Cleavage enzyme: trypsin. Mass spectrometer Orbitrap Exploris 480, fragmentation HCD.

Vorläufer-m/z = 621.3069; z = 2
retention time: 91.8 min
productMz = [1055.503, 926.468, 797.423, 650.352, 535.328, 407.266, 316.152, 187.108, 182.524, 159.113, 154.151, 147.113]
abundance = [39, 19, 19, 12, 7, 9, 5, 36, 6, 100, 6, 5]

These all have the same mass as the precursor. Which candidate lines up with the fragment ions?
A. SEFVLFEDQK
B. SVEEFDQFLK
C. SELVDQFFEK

Select B (SVEEFDQFLK).

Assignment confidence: 99%
Fragment annotation: 147.113 -> y1 | 159.113 -> a2 | 187.108 -> b2 | 316.152 -> b3 | 407.266 -> y3 | 535.328 -> y4 | 650.352 -> y5 | 797.423 -> y6 | 926.468 -> y7 | 1055.503 -> y8